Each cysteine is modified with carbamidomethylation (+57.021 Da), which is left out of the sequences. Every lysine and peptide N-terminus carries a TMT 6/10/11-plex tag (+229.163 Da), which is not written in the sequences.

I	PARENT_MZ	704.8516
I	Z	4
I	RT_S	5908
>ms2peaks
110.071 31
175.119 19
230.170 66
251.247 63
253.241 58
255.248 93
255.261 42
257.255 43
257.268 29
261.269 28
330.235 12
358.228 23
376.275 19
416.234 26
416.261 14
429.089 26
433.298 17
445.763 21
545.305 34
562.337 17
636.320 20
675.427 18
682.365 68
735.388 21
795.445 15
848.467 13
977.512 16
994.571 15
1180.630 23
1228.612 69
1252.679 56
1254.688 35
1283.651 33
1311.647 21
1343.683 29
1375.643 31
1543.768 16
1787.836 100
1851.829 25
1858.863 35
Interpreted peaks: y1 at 175.12 | y3 at 416.26 | y4 at 545.31 | y5 at 682.37 | y6 at 795.45 | b1 at 358.23 | b9 at 1228.61 | b10 at 1375.64 | b14 at 1851.83 | b10-CH4SO at 1311.65 | b14-CH4SO at 1787.84 | b15-CH4SO at 1858.86 | a1 at 330.24 | H immonium at 110.07 | intact tag at 230.17
Possible peptides:
#1 QPSVSDRDNM(ox)PYTDAVIHEIQR: strong
PTMs: oxidation on M10
Theoretical neutral mass: 2815.3762 Da
Precursor mass error: +0.4 ppm
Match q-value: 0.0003
Protein's organism: Cyprinodon variegatus
Measured neutral mass: 2815.377 Da

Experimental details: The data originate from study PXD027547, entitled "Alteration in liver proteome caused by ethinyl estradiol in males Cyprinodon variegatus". Sample species: Cyprinodon variegatus. Experimental condition: run type: fraction series; material: liver; sex: male; TMT mix: 5 ethinyl estradiol 100 ng/L pools and 5 solvent control (DMSO) pools; time: 7 days exposure. The protease used was trypsin. Instrument used: LTQ Orbitrap Elite.